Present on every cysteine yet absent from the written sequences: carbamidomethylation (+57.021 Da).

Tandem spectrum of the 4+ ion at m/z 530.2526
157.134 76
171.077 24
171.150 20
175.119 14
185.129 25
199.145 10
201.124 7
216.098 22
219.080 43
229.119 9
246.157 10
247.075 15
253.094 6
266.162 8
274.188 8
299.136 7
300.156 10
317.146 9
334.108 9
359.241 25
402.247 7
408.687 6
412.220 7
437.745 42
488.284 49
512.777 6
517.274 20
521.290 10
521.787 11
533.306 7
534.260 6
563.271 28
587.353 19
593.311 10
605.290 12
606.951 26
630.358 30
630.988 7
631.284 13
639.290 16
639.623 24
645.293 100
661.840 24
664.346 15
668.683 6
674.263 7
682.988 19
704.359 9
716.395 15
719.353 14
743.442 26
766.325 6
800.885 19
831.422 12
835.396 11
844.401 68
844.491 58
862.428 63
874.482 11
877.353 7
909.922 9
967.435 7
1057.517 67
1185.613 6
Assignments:
157.13 a2
175.12 y1
185.13 b2
201.12 int. LD-CO
219.08 int. MS
229.12 int. LD
246.16 y2
247.08 int. DM
253.09 int. DH
266.16 int. HK
300.16 b3
334.11 int. DMS
359.24 y3
488.28 y4
534.26 y13+++
563.27 y14+++
587.35 y5
593.31 y10++
606.95 y15+++
645.29 y16+++
661.84 y11++
682.99 y17+++
716.40 y6
719.35 y12++
766.33 b13++
800.89 y13++
831.42 y7
835.40 y14-H2O++
844.40 y14++
909.92 y15++
967.44 y16++
1057.52 y9
1185.61 y10
Best candidate: ALDMSYDHKPEDEVELAR
Confidence in the match: confident
Modified residues: none
Formula: C90H140N24O33S
Calculated mass: 2116.9735 Da
Explained intensity: 60%
Backbone bonds with an ion: 16 of 17
Observed mass: 2116.981 Da
Order taken from the database: P10-E11

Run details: The sample was taken from Cricetulus griseus. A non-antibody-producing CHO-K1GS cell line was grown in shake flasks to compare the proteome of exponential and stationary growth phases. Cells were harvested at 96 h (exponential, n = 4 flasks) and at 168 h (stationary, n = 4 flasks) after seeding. Cells treated briefly with cycloheximide, pelleted, RIPA lysis with sonication, semi-automated SP3 tryptic digestion; nano-LC C18 (50 cm PepMap) 140 min gradient, Orbitrap Eclipse positive-mode DDA with HCD, Orbitrap MS2. Recorded for this sample: strain: CHO-K1GS (non-antibody producing); material: cell pellet; medium: CD FortiCHO with 4 mM L-glutamine; treatment: cycloheximide before harvest; dose: 100 µg/ml for 5 min; time: 96 h (exponential phase). The digest was prepared with trypsin. Setup: Orbitrap Eclipse, HCD.